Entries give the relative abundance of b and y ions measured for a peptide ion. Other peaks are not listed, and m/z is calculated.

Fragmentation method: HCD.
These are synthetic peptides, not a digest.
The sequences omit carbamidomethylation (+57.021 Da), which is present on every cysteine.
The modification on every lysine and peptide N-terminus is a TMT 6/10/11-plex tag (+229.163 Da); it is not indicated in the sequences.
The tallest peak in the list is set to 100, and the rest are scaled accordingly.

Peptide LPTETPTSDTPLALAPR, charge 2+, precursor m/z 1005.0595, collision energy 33
175.119 -- 2 <y1>; 272.172 -- 6 <y2>; 343.209 -- 6 <y3>; 343.254 -- 100 <b1>; 440.307 -- 2 <b2>;
456.293 -- 2 <y4>; 527.330 -- 2 <y5>; 541.355 -- 4 <b3>; 619.841 -- 2 <y12^2>; 670.397 -- 15 <b4>;
737.467 -- 6 <y7>; 771.445 -- 14 <b5>; 833.936 -- 10 <y16^2>; 838.515 -- 31 <y8>; 953.541 -- 2 <y9>;
969.545 -- 1 <b7>; 1040.573 -- 2 <y10>; 1141.621 -- 1 <y11>; 1171.604 -- 10 <b9>; 1238.674 -- 17 <y12>;
1272.652 -- 2 <b10>; 1339.722 -- 6 <y13>; 1666.865 -- 16 <y16>

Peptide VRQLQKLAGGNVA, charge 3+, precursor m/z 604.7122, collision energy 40
189.123 -- 16 <y2>; 243.174 -- 12 <b2^2>; 307.203 -- 5 <b3^2>; 329.239 -- 9 <b1>; 363.745 -- 4 <b4^2>;
427.774 -- 4 <b5^2>; 606.403 -- 23 <b6^2>; 613.398 -- 4 <b3>; 662.945 -- 19 <b7^2>; 698.464 -- 18 <b8^2>;
726.974 -- 12 <b9^2>; 755.485 -- 28 <b10^2>; 812.507 -- 100 <b11^2>; 854.541 -- 9 <b5>

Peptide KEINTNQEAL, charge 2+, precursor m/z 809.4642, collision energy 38
132.102 -- 15 <y1>; 203.139 -- 12 <y2>; 332.182 -- 1 <y3>; 460.240 -- 1 <y4>; 522.826 -- 36 <b5^2>;
579.848 -- 100 <b6^2>; 587.428 -- 17 <b1>; 643.877 -- 100 <b7^2>; 708.398 -- 85 <b8^2>; 716.471 -- 21 <b2>;
743.917 -- 18 <b9^2>; 829.555 -- 9 <b3>; 943.598 -- 15 <b4>; 1044.645 -- 5 <b5>; 1158.688 -- 14 <b6>;
1286.747 -- 3 <b7>; 1415.789 -- 1 <b8>

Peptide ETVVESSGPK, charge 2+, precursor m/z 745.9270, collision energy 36
359.213 -- 77 <b1>; 376.276 -- 17 <y1>; 460.260 -- 73 <b2>; 473.328 -- 59 <y2>; 530.350 -- 70 <y3>;
559.329 -- 100 <b3>; 617.382 -- 46 <y4>; 658.397 -- 73 <b4>; 704.414 -- 83 <y5>; 787.440 -- 76 <b5>;
833.457 -- 72 <y6>; 874.472 -- 41 <b6>; 932.525 -- 81 <y7>; 961.504 -- 25 <b7>; 1018.525 -- 36 <b8>;
1031.593 -- 31 <y8>; 1132.641 -- 55 <y9>

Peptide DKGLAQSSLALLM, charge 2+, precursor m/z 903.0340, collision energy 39
150.058 -- 3 <y1>; 263.142 -- 6 <y2>; 345.197 -- 8 <b1>; 536.332 -- 32 <b6^2>; 579.848 -- 42 <b7^2>;
623.364 -- 100 <b8^2>; 679.906 -- 54 <b9^2>; 702.455 -- 2 <b2>; 715.424 -- 53 <b10^2>; 759.477 -- 2 <b3>;
771.966 -- 5 <b11^2>; 872.561 -- 4 <b4>; 943.598 -- 4 <b5>; 1071.656 -- 3 <b6>; 1158.688 -- 2 <b7>;
1245.720 -- 3 <b8>; 1358.804 -- 2 <b9>; 1429.842 -- 2 <b10>

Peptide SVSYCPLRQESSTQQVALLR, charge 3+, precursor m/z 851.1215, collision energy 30
175.119 -- 100 <y1>; 288.203 -- 13 <y2>; 317.202 -- 30 <b1>; 401.287 -- 7 <y3>; 416.271 -- 13 <b2>;
472.324 -- 13 <y4>; 503.303 -- 20 <b3>; 571.393 -- 10 <y5>; 596.821 -- 57 <b8^2>; 660.850 -- 10 <b9^2>;
666.366 -- 37 <b4>; 699.451 -- 13 <y6>; 725.372 -- 80 <b10^2>; 758.416 -- 13 <y13^2>; 768.888 -- 20 <b11^2>;
812.404 -- 27 <b12^2>; 826.397 -- 90 <b5>; 862.927 -- 23 <b13^2>; 863.484 -- 40 <y15^2>; 926.957 -- 43 <b14^2>;
928.557 -- 20 <y8>; 943.499 -- 17 <y16^2>; 990.986 -- 90 <b15^2>; 1036.533 -- 23 <b7>; 1040.520 -- 40 <b16^2>;
1068.547 -- 67 <y18^2>; 1076.039 -- 83 <b17^2>; 1102.621 -- 70 <y10>; 1118.081 -- 50 <y19^2>; 1132.581 -- 67 <b18^2>;
1189.123 -- 43 <b19^2>; 1231.664 -- 23 <y11>; 1359.723 -- 47 <y12>

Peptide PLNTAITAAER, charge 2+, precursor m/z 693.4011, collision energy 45
175.119 -- 100 <y1>; 304.162 -- 9 <y2>; 327.223 -- 5 <b1>; 375.199 -- 9 <y3>; 440.307 -- 24 <b2>;
446.236 -- 14 <y4>; 547.283 -- 11 <y5>; 554.350 -- 31 <b3>; 655.398 -- 41 <b4>; 660.367 -- 6 <y6>;
726.435 -- 54 <b5>; 731.405 -- 10 <y7>; 832.452 -- 6 <y8>; 839.519 -- 13 <b6>; 940.567 -- 7 <b7>;
946.495 -- 8 <y9>; 1011.604 -- 2 <b8>; 1059.579 -- 5 <y10>

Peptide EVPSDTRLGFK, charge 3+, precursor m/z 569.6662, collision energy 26
359.213 -- 1 <b1>; 458.281 -- 3 <b2>; 475.803 -- 100 <y6^2>; 507.775 -- 2 <b7^2>; 555.334 -- 1 <b3>;
564.317 -- 1 <b8^2>; 580.366 -- 2 <y3>; 625.359 -- 2 <y9^2>; 674.893 -- 1 <y10^2>; 693.450 -- 2 <y4>;
757.393 -- 42 <b5>